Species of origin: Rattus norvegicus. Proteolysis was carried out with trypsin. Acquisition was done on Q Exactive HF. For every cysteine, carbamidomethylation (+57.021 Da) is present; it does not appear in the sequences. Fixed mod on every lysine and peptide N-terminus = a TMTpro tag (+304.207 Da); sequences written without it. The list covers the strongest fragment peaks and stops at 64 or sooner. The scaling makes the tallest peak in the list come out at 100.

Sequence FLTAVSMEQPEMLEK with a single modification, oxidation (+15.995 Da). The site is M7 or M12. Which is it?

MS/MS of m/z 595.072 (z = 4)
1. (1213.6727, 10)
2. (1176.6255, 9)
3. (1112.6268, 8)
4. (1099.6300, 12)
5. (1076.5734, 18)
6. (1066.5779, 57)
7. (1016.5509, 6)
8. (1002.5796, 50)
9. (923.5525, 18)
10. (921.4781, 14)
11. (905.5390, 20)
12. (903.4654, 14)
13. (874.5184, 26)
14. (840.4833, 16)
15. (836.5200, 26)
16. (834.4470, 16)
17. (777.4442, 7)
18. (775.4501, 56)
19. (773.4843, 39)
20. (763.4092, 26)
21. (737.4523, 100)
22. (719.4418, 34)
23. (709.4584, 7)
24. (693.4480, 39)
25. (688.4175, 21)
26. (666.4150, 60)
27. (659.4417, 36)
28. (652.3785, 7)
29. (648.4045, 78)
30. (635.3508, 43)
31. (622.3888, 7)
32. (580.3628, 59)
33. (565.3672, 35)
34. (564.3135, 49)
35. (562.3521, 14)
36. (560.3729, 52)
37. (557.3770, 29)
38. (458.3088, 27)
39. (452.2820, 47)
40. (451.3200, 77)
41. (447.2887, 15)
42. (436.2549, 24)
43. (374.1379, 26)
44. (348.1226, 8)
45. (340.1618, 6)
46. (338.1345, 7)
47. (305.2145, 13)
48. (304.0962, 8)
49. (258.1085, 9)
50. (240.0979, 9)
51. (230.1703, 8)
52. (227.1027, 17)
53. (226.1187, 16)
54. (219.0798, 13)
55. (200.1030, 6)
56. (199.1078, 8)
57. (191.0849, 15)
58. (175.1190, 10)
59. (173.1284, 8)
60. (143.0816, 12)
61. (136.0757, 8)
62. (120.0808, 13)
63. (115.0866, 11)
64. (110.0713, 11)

M12 fits y4 at 840.4833 and y6 at 1066.5779; the alternative, M7, fails to. It sits on M12: FLTAVSMEQPEM(+15.99)LEK.

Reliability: very strong
Matched peaks: 120.0808 = F immonium, 191.0849 = int SM-28, 199.1078 = int PE-28, 219.0798 = int SM, 226.1187 = int QP, 227.1027 = int PE, 240.0979 = int EQ-18, 258.1085 = int EQ, 305.2145 = intact tag, 348.1226 = int SME, 374.1379 = int PEM(+15.99), 451.3200 = y1, 452.2820 = b1, 562.3521 = y2-18, 565.3672 = b2, 580.3628 = y2, 648.4045 = b3-18, 666.4150 = b3, 693.4480 = y3, 709.4584 = a4, 719.4418 = b4-18, 737.4523 = b4, 836.5200 = b5, 840.4833 = y4, 905.5390 = b6-18, 923.5525 = b6, 1002.5796 = y6-64, 1066.5779 = y6, 1176.6255 = y7-18